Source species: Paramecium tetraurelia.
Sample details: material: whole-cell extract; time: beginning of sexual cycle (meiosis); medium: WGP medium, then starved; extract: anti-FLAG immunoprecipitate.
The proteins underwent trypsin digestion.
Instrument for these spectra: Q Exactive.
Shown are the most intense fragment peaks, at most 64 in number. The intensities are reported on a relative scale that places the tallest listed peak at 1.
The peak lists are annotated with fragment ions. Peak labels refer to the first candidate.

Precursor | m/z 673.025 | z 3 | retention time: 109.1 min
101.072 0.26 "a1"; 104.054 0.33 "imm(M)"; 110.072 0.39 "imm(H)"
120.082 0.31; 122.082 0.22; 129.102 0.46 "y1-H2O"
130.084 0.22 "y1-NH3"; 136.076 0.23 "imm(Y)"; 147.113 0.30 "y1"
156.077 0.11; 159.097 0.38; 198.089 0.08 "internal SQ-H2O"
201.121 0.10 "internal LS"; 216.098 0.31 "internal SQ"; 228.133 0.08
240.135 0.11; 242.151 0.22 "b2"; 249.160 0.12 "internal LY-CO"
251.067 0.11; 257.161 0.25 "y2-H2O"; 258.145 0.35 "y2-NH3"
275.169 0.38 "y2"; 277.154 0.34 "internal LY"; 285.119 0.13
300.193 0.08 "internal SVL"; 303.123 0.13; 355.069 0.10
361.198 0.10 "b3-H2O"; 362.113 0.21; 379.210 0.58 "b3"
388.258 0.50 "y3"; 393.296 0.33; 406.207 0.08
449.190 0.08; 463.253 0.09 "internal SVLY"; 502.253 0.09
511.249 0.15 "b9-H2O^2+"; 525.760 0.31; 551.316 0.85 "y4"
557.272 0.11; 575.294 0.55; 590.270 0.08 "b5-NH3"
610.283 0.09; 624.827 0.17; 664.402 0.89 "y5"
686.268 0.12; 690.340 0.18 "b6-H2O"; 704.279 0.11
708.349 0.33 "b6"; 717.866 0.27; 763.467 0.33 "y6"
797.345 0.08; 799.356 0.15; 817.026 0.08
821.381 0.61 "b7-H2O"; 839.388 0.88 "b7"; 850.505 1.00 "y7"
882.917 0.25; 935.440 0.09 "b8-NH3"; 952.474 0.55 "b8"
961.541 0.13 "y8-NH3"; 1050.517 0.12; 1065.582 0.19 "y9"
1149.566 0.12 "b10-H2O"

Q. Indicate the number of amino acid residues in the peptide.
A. The peptide is 17 residues long.

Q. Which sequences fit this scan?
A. QLHPMTMLSQSVLYLQK (very high, 99%)